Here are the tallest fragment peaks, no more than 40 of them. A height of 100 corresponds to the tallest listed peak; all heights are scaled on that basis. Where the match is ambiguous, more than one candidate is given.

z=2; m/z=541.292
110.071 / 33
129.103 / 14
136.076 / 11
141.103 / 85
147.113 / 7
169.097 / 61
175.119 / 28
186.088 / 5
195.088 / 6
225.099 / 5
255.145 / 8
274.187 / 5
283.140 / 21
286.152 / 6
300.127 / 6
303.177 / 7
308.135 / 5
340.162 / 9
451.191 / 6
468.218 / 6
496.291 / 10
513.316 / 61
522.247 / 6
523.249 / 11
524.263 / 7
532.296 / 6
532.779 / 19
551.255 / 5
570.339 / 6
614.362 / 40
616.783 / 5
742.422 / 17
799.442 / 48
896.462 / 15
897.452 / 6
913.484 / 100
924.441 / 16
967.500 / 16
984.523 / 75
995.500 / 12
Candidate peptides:
1. PANGQTPIQR: high, 99%
Formula: C45H76N16O15 | Monoisotopic mass: 1080.5676 Da | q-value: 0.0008 | Taxon: Homo sapiens | Measured neutral mass: 1080.569 Da | Order not shown by the fragments: P7-I8
Peaks accounted for: 175.119 -> y1 | 303.177 -> y2 | 513.316 -> y4 | 614.362 -> y5 | 742.422 -> y6 | 799.442 -> y7 | 913.484 -> y8 | 984.523 -> y9 | 169.097 -> b2 | 283.140 -> b3 | 340.162 -> b4 | 468.218 -> b5 | 286.152 -> y2-NH3 | 496.291 -> y4-NH3 | 896.462 -> y8-NH3 | 967.500 -> y9-NH3 | 451.191 -> b5-NH3 | 551.255 -> b6-H2O | 141.103 -> a2 | 255.145 -> a3 | 532.779 -> prec-NH3^2 | 186.088 -> int. AN

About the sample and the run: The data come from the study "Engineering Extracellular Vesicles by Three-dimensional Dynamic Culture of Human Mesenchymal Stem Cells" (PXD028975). Species sampled: Homo sapiens. The sample: strain: primary bone marrow mesenchymal stem cells; material: extracellular vesicles from conditioned medium; treatment: 3D dynamic aggregate culture; medium: alpha-MEM with 10% EV-depleted fetal bovine serum; extract: PEG precipitation, S-trap digest, high pH reversed-phase fractionation. Cleavage enzyme: trypsin. Measurements were performed with Q Exactive HF as the instrument.